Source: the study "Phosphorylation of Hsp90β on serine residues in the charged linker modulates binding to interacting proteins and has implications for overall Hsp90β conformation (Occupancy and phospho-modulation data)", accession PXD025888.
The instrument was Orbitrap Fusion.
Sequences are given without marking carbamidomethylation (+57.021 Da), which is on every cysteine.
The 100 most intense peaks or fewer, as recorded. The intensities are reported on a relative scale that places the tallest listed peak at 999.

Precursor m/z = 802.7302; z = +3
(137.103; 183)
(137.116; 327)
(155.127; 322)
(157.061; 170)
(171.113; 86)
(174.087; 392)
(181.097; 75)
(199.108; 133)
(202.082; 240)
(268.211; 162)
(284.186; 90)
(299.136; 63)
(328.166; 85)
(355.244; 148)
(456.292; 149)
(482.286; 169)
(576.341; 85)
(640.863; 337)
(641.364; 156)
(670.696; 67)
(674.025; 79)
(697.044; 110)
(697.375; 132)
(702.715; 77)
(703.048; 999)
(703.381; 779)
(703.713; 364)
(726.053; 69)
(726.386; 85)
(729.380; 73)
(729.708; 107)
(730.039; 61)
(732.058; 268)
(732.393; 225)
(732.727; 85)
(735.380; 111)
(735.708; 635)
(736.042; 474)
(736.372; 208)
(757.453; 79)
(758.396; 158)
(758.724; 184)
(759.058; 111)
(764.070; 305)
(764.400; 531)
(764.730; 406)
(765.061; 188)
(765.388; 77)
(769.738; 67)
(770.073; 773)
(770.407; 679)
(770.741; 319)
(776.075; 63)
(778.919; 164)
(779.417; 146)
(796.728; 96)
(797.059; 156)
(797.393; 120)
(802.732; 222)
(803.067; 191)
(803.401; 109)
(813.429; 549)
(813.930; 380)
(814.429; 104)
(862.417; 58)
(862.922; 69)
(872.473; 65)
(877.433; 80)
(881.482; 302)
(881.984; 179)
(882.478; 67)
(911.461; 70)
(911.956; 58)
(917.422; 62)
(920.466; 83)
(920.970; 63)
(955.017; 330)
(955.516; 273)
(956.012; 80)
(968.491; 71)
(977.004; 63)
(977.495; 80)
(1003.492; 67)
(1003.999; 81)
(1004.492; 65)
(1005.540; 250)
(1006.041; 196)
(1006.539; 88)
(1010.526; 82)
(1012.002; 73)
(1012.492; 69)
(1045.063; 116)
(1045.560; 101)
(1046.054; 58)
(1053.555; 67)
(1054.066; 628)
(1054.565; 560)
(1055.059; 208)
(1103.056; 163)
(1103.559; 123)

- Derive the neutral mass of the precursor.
  It comes to 2405.169 Da, via (m/z − 1.00728) × 3.

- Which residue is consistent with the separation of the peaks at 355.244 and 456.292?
  The gap amounts to 101.048; the matching residue is threonine (T) at residue mass 101.048.

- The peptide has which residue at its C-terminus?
  Lysine, i.e. K.

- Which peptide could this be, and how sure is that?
  - NSPTFK[Label:13C(6)15N(2)]S[Phospho]FEER[Label:13C(6)15N(4)]VETTVTSLK[Label:13C(6)15N(2)]	99%

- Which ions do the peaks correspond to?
  y1 155.127, y2 268.211, y3 355.244, y4 456.292, y7 757.453, y10++ 576.341, y11++ 640.863, y13++ 778.919, y14++ 862.417, y18++ 1103.056, y18+++ 735.708, b2 202.082, b3 299.136, y1-H2O 137.116, y14-H3PO4++ 813.429, y15-H3PO4++ 881.482, y16-H3PO4++ 955.017, y17-H3PO4++ 1005.540, y18-H3PO4++ 1054.066, b15-H3PO4++ 877.433, a2 174.087, prec-H3PO4+++ 770.073, prec-H2O+++ 796.728, prec-NH3+++ 797.059, prec+++ 802.732, internal PT-CO 171.113, internal PT-H2O 181.097, internal PT 199.108, internal FK[Label:13C(6)15N(2)] 284.186, internal PTFK[Label:13C(6)15N(2)] 482.286, y11++ 13C 641.364, y18+++ 13C 736.042, y18+++ 13C2 736.372, prec-H3PO4+++ 13C 770.407, prec-H3PO4+++ 13C2 770.741, y13++ 13C 779.417, prec-NH3+++ 13C 797.393, prec+++ 13C 803.067, prec+++ 13C2 803.401, y14-H3PO4++ 13C 813.930, y14-H3PO4++ 13C2 814.429, y14++ 13C 862.922, y15-H3PO4++ 13C 881.984, y15-H3PO4++ 13C2 882.478, y16-H3PO4++ 13C 955.516, y16-H3PO4++ 13C2 956.012, y17-H3PO4++ 13C 1006.041, y17-H3PO4++ 13C2 1006.539, y18-H3PO4++ 13C 1054.565, y18-H3PO4++ 13C2 1055.059, y18++ 13C 1103.559